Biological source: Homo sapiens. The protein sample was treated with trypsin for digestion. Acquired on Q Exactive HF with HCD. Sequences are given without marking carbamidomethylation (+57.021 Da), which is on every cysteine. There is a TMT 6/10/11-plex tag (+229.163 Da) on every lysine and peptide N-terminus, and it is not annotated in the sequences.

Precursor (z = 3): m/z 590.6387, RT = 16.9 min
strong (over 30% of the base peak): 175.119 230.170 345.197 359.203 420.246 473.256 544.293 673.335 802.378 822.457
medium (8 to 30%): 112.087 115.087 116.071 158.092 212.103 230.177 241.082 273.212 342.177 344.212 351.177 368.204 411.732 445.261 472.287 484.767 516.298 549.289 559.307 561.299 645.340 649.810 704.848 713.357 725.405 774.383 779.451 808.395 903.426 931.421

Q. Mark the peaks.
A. 175.119 = y1 +R | 359.203 = y3 +PS | 472.287 = y4 +I | 420.246 = y7²⁺ +PNR | 484.767 = y8²⁺ +E | 549.289 = y9²⁺ +E | 713.357 = y12²⁺ +QAE | 345.197 = b1 +D | 473.256 = b2 +Q | 544.293 = b3 +A | 673.335 = b4 +E | 802.378 = b5 +E | 931.421 = b6 +E | 649.810 = b9²⁺ +PNR | 158.092 = y1-NH3 | 342.177 = y3-NH3 | 725.405 = y6-NH3 | 822.457 = y7-NH3 | 411.732 = y7-NH3²⁺ | 704.848 = y12-NH3²⁺ | 445.261 = a2 | 516.298 = a3 | 645.340 = a4 | 774.383 = a5 | 903.426 = a6 | 212.103 = internal PN | 368.204 = internal PNR | 112.087 = imm(R-NH3) | 230.170 = cleaved tag

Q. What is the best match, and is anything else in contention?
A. DQAEEEPNRIPSR
Estimated confidence: almost certain
Could also be: none close

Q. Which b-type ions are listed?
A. b1, b2, b3, b4, b5, b6 and b9.

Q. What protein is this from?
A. Mediator of DNA damage checkpoint protein 1 (MDC1, Q14676), residues 1867 to 1879.